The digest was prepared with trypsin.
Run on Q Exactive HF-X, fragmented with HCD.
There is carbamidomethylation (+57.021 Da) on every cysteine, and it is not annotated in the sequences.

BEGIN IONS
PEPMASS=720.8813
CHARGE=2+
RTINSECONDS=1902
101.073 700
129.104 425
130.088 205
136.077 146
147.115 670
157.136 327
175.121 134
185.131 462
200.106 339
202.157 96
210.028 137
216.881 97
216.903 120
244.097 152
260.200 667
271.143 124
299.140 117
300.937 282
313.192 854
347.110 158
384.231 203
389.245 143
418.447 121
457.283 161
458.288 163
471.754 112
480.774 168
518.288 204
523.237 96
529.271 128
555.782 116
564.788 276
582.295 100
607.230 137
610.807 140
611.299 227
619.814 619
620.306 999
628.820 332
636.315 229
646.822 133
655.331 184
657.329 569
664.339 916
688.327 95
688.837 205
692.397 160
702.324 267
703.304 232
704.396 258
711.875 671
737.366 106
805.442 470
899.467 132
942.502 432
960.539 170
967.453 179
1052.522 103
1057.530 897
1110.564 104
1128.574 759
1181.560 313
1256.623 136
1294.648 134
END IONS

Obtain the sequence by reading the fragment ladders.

Neutral precursor mass: 1439.748 Da, from m/z 720.8813 at charge 2+.

y-ion series, C-terminus onward, starting at 19.018 (water plus a proton):
y1 147.115: +128.097 = K
y2 260.200: +113.085 = L/I
y3 389.245: +129.045 = E
y4 518.288: +129.043 = E
y6 704.396: +186.108 = maybe S + V; order not shown
y7 805.442: +101.046 = T
y8 942.502: +137.060 = H
y9 1057.530: +115.028 = perhaps D
y10 1128.574: +71.044 = A
y11 1256.623: +128.049 = Q
Difference between MH+ and the last y ion: 184.13 = maybe A + L/I; order not shown

b ladder as read from the N-terminus, with a proton (1.007) as the base:
b2 185.131: +184.124 = maybe A + L/I; order not shown
b3 313.192: +128.061 = Q
b4 384.231: +71.039 = A
b6 636.315: +252.084 = maybe D + H; order not shown
b7 737.366: +101.051 = T
b? 1052.522: +315.156 = a gap, left open
b? 1181.560: +129.038 = E
b? 1294.648: +113.088 = L/I
Gap from the last b ion to MH+ - H2O: 128.10 = K

These steps get as far as [184.124 Da]QA[115.028 Da]HT[186.108 Da]EELK, leaving the gaps open. Any L could be I.

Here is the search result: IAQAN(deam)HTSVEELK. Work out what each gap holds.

IA weighs 184.121, for the gap of 184.124.
N(deam) weighs 115.027, for the gap of 115.028.
SV weighs 186.100, for the gap of 186.108.
Total: 1439.726 Da calculated, 1439.748 Da from the precursor.

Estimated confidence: 99%
Ion assignments: 147.12 is y(1) | 260.20 is y(2) | 389.25 is y(3) | 518.29 is y(4) | 704.40 is y(6) | 805.44 is y(7) | 942.50 is y(8) | 471.75 is y(8)^2 | 1057.53 is y(9) | 529.27 is y(9)^2 | 1128.57 is y(10) | 564.79 is y(10)^2 | 1256.62 is y(11) | 628.82 is y(11)^2 | 664.34 is y(12)^2 | 185.13 is b(2) | 313.19 is b(3) | 384.23 is b(4) | 636.32 is b(6) | 737.37 is b(7) | 1052.52 is b(10) | 1181.56 is b(11) | 1294.65 is b(12) | 129.10 is y(1)-H2O | 130.09 is y(1)-NH3 | 1110.56 is y(10)-H2O | 555.78 is y(10)-H2O^2 | 619.81 is y(11)-H2O^2 | 620.31 is y(11)-NH3^2 | 655.33 is y(12)-H2O^2 | 157.14 is a(2) | 711.88 is prec-H2O^2 | 200.11 is int AQ | 271.14 is int AQA | 101.07 is immonium Q